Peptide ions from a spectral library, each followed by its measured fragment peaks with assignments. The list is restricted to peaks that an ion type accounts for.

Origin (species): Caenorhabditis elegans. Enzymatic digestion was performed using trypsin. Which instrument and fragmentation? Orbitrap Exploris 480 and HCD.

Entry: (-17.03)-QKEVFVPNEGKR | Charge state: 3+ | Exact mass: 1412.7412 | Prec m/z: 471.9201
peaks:
120.08[748] <immonium F>
175.12[402] <y1>
240.13[224] <b2>
342.18[192] <y6-NH3 2+>
350.69[604] <y6 2+>
360.23[111] <y3>
369.17[103] <b3>
468.24[287] <b4>
489.27[128] <y4>
587.31[130] <a5>
603.32[233] <y5>
615.31[354] <b5>
683.34[153] <y6-NH3>
700.37[999] <y6>
Chance of being right: 99%

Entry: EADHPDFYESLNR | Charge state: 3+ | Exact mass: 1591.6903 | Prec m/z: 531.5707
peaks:
120.08[636] <immonium F>
136.07[999] <immonium Y>
173.09[73] <a2>
175.12[270] <y1>
272.13[103] <y2-NH3>
289.16[114] <y2>
402.24[103] <y3>
435.16[94] <b4-H2O>
489.27[570] <y4>
618.32[436] <y5>
647.24[273] <b6-H2O>
665.25[57] <b6>
781.38[66] <y6>
784.32[71] <a7>
794.31[326] <b7-H2O>
812.32[124] <b7>
957.37[86] <b8-H2O>
Chance of being right: 99%

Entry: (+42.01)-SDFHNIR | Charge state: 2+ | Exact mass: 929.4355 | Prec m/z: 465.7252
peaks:
120.08[728] <immonium F>
175.12[412] <y1>
217.08[999] <a2>
227.06[102] <b2-H2O>
270.15[372] <y4 2+>
343.69[256] <y5 2+>
401.20[166] <y6 2+>
402.24[303] <y3>
539.30[481] <y4>
686.37[157] <y5>
801.40[123] <y6>
Chance of being right: 98%

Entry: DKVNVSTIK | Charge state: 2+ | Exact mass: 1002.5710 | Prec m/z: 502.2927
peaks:
129.10[999] <y1-H2O>
130.09[178] <y1-NH3>
147.11[349] <y1>
186.12[29] <internal VN-CO>
214.12[121] <internal VN>
226.12[461] <b2-H2O>
227.10[50] <b2-NH3>
244.13[341] <b2>
260.20[110] <y2>
315.20[41] <a3>
325.19[153] <b3-H2O>
343.20[205] <b3>
361.24[69] <y3>
436.27[34] <y8-NH3 2+>
440.21[22] <b4-NH3>
444.78[240] <y8 2+>
448.27[185] <y4>
493.29[119] <precursor-H2O 2+>
493.78[170] <precursor-NH3 2+>
528.31[25] <a5>
547.34[128] <y5>
556.30[57] <b5>
661.38[648] <y6>
726.38[51] <b7-H2O>
742.44[28] <y7-H2O>
744.39[59] <b7>
760.45[846] <y7>
857.47[37] <b8>
Chance of being right: 99%

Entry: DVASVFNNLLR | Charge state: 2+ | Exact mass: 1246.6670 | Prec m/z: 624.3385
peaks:
120.08[98] <immonium F>
187.11[999] <a2>
215.10[664] <b2>
286.14[158] <b3>
355.16[225] <b4-H2O>
629.37[163] <y5>
776.44[941] <y6>
875.51[346] <y7>
962.54[528] <y8>
1033.57[494] <y9>
Chance of being right: 99%